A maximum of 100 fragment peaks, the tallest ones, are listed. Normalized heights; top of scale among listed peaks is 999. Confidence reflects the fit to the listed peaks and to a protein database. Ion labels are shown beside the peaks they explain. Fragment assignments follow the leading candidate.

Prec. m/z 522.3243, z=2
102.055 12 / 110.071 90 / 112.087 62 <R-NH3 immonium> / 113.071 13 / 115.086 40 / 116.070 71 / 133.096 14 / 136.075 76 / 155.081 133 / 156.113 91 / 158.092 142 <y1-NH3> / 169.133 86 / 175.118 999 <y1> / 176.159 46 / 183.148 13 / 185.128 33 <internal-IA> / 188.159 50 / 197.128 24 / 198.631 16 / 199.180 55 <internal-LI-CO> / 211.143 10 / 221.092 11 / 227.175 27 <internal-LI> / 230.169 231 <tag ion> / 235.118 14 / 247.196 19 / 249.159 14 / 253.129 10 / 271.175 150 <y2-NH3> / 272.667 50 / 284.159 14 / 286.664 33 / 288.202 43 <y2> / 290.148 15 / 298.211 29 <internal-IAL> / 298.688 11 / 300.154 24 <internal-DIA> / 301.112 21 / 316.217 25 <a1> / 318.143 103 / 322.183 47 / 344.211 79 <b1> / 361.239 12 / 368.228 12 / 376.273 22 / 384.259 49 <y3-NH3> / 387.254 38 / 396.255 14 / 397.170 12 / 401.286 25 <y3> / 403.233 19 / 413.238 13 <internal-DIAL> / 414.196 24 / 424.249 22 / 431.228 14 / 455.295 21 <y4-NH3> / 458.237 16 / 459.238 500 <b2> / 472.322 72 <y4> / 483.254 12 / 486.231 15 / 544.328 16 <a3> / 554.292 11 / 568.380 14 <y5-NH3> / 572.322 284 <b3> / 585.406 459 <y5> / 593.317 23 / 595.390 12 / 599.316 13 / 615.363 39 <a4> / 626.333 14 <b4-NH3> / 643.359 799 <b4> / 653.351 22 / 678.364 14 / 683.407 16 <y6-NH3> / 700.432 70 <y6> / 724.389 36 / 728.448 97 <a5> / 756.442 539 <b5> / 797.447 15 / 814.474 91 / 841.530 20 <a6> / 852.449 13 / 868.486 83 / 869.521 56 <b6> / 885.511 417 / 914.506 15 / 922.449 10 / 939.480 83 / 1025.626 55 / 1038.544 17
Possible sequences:
1. (+229.16)-NDIALIR	0.45
2. (+229.16)-NDIALLR	0.45
3. (+229.16)-NDLALIR	0.10
Measured neutral mass: 1042.634 Da

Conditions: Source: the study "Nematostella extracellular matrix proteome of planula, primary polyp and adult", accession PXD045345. The origin of the sample is Nematostella vectensis. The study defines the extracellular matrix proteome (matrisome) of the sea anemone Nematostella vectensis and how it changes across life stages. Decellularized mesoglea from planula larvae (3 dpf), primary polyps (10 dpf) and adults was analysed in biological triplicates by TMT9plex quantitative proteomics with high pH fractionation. The sample: material: decellularized mesoglea (extracellular matrix). The sample was digested using trypsin. Instrument: Q Exactive.